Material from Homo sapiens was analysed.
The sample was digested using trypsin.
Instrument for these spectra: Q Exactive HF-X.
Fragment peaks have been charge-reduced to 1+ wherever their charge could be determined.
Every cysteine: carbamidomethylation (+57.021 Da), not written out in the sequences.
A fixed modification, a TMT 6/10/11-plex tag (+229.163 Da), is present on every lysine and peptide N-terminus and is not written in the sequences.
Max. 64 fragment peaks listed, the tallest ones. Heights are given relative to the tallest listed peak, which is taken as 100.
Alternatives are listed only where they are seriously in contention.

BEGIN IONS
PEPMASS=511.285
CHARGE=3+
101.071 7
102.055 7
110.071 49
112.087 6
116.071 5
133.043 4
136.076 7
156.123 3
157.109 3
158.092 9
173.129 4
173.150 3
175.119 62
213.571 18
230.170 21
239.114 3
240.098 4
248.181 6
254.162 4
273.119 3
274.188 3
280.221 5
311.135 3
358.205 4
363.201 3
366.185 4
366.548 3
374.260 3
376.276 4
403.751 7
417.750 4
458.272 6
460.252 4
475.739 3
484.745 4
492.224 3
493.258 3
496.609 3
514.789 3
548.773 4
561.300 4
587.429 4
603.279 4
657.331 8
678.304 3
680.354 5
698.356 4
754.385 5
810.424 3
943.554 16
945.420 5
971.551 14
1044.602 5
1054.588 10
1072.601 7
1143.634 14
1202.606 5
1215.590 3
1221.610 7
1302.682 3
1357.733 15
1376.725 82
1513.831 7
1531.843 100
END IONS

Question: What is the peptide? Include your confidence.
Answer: KSCHTAVDR, near certain

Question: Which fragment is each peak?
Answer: 110.071 -> Imm-H, 112.087 -> Imm-R-NH3, 133.043 -> Imm-C(cam), 157.109 -> y1-H2O, 158.092 -> y1-NH3, 175.119 -> y1, 230.170 -> whole tag, 273.119 -> y2-NH3, 417.750 -> b3^2, 460.252 -> y4, 561.300 -> y5, 587.429 -> b1, 680.354 -> y6-H2O, 698.356 -> y6, 943.554 -> a4, 945.420 -> y8, 971.551 -> b4, 1044.602 -> a5, 1054.588 -> b5-H2O, 1072.601 -> b5, 1143.634 -> b6, 1357.733 -> b8, 1531.843 -> prec

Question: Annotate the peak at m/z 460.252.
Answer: Peak m/z 460.252 -> y4: the last 4 residues (AVDR), charge 1+.